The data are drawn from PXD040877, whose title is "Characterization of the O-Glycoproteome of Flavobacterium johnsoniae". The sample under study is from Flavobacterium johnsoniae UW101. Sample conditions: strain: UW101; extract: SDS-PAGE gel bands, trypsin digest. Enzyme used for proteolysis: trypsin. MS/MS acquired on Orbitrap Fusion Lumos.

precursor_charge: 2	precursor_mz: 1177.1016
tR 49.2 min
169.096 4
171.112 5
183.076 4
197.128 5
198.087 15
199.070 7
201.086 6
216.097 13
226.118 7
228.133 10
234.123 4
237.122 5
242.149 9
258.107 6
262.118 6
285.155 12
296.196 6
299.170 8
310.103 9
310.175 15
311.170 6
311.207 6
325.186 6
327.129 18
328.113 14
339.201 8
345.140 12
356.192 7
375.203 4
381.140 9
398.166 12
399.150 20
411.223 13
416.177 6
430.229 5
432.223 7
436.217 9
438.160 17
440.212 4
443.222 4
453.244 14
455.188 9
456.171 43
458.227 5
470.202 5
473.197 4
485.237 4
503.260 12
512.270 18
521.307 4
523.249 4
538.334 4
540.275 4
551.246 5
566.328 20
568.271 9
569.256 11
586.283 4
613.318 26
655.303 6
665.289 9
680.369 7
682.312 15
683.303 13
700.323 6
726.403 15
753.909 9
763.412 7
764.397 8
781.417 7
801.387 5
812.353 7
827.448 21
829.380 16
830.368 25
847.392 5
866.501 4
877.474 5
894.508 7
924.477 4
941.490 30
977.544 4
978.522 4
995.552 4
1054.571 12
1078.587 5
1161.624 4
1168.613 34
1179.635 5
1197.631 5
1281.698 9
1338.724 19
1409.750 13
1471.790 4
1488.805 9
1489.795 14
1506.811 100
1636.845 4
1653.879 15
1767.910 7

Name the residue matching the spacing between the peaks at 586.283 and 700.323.
Observed difference: 114.040. Matching residue: asparagine (N). Residue mass: 114.043.

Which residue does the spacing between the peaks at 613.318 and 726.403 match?
It works out to 113.085, which fits leucine or isoleucine (L/I) (residue mass 113.084).

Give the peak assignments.
310.175: y2+ +YK, 411.223: y3+ +T, 512.270: y4+ +T, 613.318: y5+ +T, 726.403: y6+ +L, 827.448: y7+ +T, 941.490: y8+ +N, 1054.571: y9+ +I, 1168.613: y10+ +N, 1281.698: y11+ +I, 1338.724: y12+ +G, 1409.750: y13+ +A, 1506.811: y14+ +P, 753.909: y14++, 1653.879: y15+ +F, 1767.910: y16+ +N, 216.097: b2+ +QS, 345.140: b3+ +E, 416.177: b4+ +A, 473.197: b5+ +G, 586.283: b6+ +L, 700.323: b7+ +N, 847.392: b8+ +F, 1488.805: y14-H2O+, 1489.795: y14-NH3+, 1636.845: y15-NH3+, 198.087: b2-H2O+, 199.070: b2-NH3+, 327.129: b3-H2O+, 328.113: b3-NH3+, 398.166: b4-H2O+, 399.150: b4-NH3+, 455.188: b5-H2O+, 456.171: b5-NH3+, 568.271: b6-H2O+, 569.256: b6-NH3+, 682.312: b7-H2O+, 683.303: b7-NH3+, 829.380: b8-H2O+, 830.368: b8-NH3+, 169.096: internal PA, 171.112: internal GL, 183.076: internal EA-H2O, 201.086: internal EA, 226.118: internal PAG, 228.133: internal LN, 234.123: internal NF-CO, 242.149: internal AGL, 258.107: internal EAG, 262.118: internal NF, 285.155: internal GLN, 339.201: internal PAGI, 356.192: internal AGLN, 375.203: internal LNF, 430.229: internal NTLT, 432.223: internal GLNF, 443.222: internal NINT, 453.244: internal PAGIN, 566.328: internal PAGINI

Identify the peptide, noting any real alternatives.
QSEAGLNFPAGININTLTTTYK
Chance of being right: 99%
Lower-ranked matches: n/a

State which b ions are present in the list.
b2, b3, b4, b5, b6, b7 and b8.

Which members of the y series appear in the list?
y2, y3, y4, y5, y6, y7, y8, y9, y10, y11, y12, y13, y14, y15 and y16.

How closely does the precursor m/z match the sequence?
The error is -3.2 ppm, given a calculated m/z of 1177.1053.